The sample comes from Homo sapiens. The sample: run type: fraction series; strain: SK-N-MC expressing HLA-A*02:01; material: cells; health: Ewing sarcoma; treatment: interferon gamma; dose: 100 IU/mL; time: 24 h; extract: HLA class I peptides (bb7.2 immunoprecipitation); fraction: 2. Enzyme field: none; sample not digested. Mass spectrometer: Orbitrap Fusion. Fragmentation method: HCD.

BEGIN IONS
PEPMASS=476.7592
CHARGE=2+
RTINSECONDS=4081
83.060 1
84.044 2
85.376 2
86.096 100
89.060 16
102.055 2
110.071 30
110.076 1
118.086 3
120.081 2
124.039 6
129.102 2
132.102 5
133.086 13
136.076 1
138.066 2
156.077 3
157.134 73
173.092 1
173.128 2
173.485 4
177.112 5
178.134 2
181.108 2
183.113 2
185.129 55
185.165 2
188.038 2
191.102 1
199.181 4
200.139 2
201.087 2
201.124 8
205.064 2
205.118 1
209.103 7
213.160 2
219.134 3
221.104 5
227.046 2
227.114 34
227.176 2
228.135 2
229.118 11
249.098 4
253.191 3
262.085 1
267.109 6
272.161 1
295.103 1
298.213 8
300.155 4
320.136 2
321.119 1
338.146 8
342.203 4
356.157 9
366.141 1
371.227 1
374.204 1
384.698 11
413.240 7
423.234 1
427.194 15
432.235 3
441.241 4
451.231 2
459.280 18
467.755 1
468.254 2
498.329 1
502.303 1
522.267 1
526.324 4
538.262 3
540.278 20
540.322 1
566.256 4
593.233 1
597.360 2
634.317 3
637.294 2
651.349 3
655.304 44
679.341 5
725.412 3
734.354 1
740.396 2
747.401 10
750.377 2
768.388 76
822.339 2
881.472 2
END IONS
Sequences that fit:
* ALLDLAEHA, high
Modifications: none; Elemental formula: C42H69N11O14; Calculated monoisotopic mass: 951.5025 Da; Share of listed intensity explained: 77%; Cleavages seen: 8 of 8; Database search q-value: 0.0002; Protein: Sterile alpha motif domain-containing protein 9 (SAMD9, Q5K651); Neutral mass: 951.504 Da; Order not shown by the fragments: none
Identified fragments: 84.044 (E-H2O immonium), 86.096 (L/I immonium), 102.055 (E immonium), 110.071 (H immonium), 157.134 (a2), 173.092 (AE-CO internal), 185.129 (b2), 199.181 (LL-CO internal), 201.087 (AE internal), 201.124 (LD-CO internal), 209.103 (y2-H2O), 227.114 (y2), 227.176 (LL internal), 229.118 (LD internal), 249.098 (EH-H2O internal), 267.109 (EH internal), 298.213 (b3), 300.155 (DLA internal), 338.146 (y3-H2O), 342.203 (LLD internal), 356.157 (y3), 384.698 (y7 2+), 413.240 (b4), 423.234 (b8-H2O 2+), 427.194 (y4), 432.235 (b8 2+), 441.241 (y8 2+), 451.231 (LAEH internal), 467.755 (parent-H2O 2+), 468.254 (parent-H2O 2+ isotope), 498.329 (a5), 522.267 (y5-H2O), 526.324 (b5), 540.278 (y5), 597.360 (b6), 637.294 (y6-H2O), 655.304 (y6), 750.377 (y7-H2O), 768.388 (y7), 881.472 (y8)